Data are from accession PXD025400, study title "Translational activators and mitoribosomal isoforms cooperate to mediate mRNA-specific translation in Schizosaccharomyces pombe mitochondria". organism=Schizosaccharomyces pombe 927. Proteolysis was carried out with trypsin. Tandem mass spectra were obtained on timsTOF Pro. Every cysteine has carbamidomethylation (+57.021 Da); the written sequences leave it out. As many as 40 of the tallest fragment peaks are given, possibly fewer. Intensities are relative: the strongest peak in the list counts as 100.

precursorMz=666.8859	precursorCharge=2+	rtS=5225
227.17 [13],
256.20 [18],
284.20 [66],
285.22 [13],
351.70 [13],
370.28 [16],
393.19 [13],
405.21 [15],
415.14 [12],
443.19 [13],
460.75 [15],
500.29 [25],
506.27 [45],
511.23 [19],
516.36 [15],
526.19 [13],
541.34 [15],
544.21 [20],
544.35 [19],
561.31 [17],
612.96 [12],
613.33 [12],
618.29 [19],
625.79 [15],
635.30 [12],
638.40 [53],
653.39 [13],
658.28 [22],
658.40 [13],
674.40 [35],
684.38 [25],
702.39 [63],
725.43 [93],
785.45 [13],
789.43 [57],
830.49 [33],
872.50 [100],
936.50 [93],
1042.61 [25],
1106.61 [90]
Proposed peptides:
  ILGIFSPVIAM[+15.9949]R	99%
PTMs: oxidation on M11; Monoisotopic mass: 1331.7635 Da; Precursor error: -4.7 ppm; Taxon: Schizosaccharomyces pombe
Matched peaks: 872.50 = y8-CH4SO; 936.50 = y8; 725.43 = y7-CH4SO; 1106.61 = y10; 284.20 = b3; 702.39 = y6; 789.43 = y7; 638.40 = y6-CH4SO; 506.27 = y4; 1042.61 = y10-CH4SO; 544.35 = b5; 256.20 = a3; 405.21 = internal GIFS; 541.34 = y5-CH4SO; 393.19 = y3; 351.70 = y6^2+